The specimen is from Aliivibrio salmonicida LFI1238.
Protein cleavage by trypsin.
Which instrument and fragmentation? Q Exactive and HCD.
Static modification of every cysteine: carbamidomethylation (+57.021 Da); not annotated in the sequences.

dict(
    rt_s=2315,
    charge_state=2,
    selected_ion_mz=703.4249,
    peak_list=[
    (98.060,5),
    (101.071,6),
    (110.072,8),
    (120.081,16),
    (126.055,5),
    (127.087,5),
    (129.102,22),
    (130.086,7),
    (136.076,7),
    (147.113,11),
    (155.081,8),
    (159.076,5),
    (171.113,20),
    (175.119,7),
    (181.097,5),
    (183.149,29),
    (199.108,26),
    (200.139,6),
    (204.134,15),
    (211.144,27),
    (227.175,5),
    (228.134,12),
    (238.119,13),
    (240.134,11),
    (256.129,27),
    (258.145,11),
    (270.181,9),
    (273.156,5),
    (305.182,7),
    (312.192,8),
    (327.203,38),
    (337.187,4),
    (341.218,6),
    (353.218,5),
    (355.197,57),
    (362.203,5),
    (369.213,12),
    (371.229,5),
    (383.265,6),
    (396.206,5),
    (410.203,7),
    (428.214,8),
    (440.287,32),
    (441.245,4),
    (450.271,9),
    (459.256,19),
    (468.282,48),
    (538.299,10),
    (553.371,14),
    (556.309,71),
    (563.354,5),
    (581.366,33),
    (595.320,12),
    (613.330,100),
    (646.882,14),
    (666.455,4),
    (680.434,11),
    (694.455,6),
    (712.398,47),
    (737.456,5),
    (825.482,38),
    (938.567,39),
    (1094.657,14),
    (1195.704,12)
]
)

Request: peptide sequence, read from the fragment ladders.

The precursor, m/z 703.4249 with charge state 2+, has neutral mass 1404.835 Da.

Reading from the C-terminal end, the y series starts at water plus a proton (19.018):
y1 147.113: +128.095 = K
y2 204.134: +57.021 = G
y3 305.182: +101.048 = T
y4 362.203: +57.021 = G
y5 459.256: +97.053 = P
y6 556.309: +97.053 = P
y7 613.330: +57.021 = G
y8 712.398: +99.068 = V
y9 825.482: +113.084 = L/I
y10 938.567: +113.085 = L/I
y ion 1094.657: +156.090 = possibly R, or G + V
y ion 1195.704: +101.047 = T
Spacing between the final y ion and MH+: 210.14 = possibly L/I + P

b series, N-terminal end first, starting from the mass of a proton (1.007):
b2 211.144: +210.137 = possibly L/I + P
b3 312.192: +101.048 = T
b4 369.213: +57.021 = G
b5 468.282: +99.069 = V
b6 581.366: +113.084 = L/I
b7 694.455: +113.089 = L/I

Result: (210.137 Da)TGVLLVGPPGTGK, incomplete where a mass is shown. L stands for leucine or isoleucine, which have the same mass.

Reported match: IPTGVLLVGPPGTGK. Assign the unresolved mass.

210.137: IP, 210.137 by calculation
Peptide mass: 1404.834 Da (calculated).

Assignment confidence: 99%
Explained peaks: 127.087 GP-CO internal, 129.102 y1-H2O+, 130.086 y1-NH3+, 147.113 y1+, 155.081 GP internal, 159.076 TG internal, 171.113 PT-CO internal, 181.097 PT-H2O internal, 183.149 a2+, 199.108 PT internal, 204.134 y2+, 211.144 b2+, 227.175 LL internal, 238.119 PTG-H2O internal, 240.134 TGV-H2O internal, 256.129 PTG internal, 258.145 TGV internal, 270.181 GVL internal, 305.182 y3+, 312.192 b3+, 341.218 a4+, 355.197 PTGV internal, 362.203 y4+, 369.213 b4+, 371.229 TGVL internal, 383.265 GVLL internal, 410.203 PPGTG internal, 440.287 a5+, 441.245 y5-H2O+, 450.271 b5-H2O+, 459.256 y5+, 468.282 b5+, 538.299 y6-H2O+, 553.371 a6+, 556.309 y6+, 563.354 b6-H2O+, 581.366 b6+, 595.320 y7-H2O+, 613.330 y7+, 646.882 y14++, 666.455 a7+, 694.455 b7+, 712.398 y8+, 825.482 y9+, 938.567 y10+, 1094.657 y12+, 1195.704 y13+